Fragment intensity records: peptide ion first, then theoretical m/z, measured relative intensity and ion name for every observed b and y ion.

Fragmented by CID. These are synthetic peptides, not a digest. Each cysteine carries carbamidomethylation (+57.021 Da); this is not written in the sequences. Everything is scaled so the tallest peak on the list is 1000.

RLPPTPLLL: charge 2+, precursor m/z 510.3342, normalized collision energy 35
[444.7869:1000] = b8++;[775.4825:160] = b7
[388.2449:140] = b7++;[455.3228:100] = y4
[565.3456:100] = b5;[245.1860:60] = y2
[888.5665:40] = b8;[750.4760:30] = y7
[270.1924:20] = b2;[331.7029:20] = b6++
[464.2980:20] = b4

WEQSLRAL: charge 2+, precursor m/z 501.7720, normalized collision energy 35
[687.4148:1000] = y6;[316.1292:430] = b2
[559.3562:420] = y5;[436.2247:270] = b7++
[359.2401:180] = y3;[444.1878:140] = b3
[816.4574:110] = y7;[472.3242:100] = y4
[800.4050:100] = b6;[400.7061:90] = b6++
[871.4421:80] = b7;[203.1390:70] = y2
[644.3038:40] = b5;[531.2198:30] = b4
[344.2110:20] = y6++;[408.7323:20] = y7++

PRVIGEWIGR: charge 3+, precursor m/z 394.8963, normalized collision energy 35
[345.2245:1000] = y3;[232.1404:910] = y2
[326.6925:770] = b6++;[419.7321:630] = b7++
[531.3038:610] = y4;[652.3777:550] = b6
[266.1555:460] = y4++;[466.3136:200] = b4
[838.4570:200] = b7;[476.2742:190] = b8++
[233.6604:140] = b4++;[523.3351:120] = b5
[173.1159:100] = y3++;[717.3679:60] = y6
[353.2296:50] = b3;[254.1611:40] = b2
[262.1712:40] = b5++;[359.1876:30] = y6++
[543.3143:30] = y9++;[175.1190:20] = y1
[330.6768:20] = y5++;[660.3464:20] = y5

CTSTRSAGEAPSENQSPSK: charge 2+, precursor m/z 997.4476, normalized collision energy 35
[950.3996:1000] = b9;[973.4585:880] = y9
[1021.4367:880] = b10;[1044.4956:570] = y10
[1334.5641:430] = b13;[1663.6976:410] = b16
[660.3311:250] = y6;[1576.6656:250] = b15
[331.1976:220] = y3;[1230.5597:180] = y12
[418.2296:170] = y4;[764.3356:170] = b7
[821.3571:120] = b8;[866.9084:120] = y17++
[1645.7776:120] = y16;[1205.5215:110] = b12
[1448.6071:110] = b14;[1301.5968:100] = y13
[789.3737:90] = y7;[823.3925:90] = y16++
[693.2985:80] = b6;[1388.6288:80] = y14
[606.2664:60] = b5;[876.4058:60] = y8
[1118.4895:60] = b11;[1173.5382:60] = y11
[917.4323:40] = y18++;[546.2882:30] = y5
[694.8181:30] = y14++;[511.2220:20] = b10++
[772.8686:20] = y15++;[924.3948:20] = b18++
[1732.8097:20] = y17;[522.7515:10] = y10++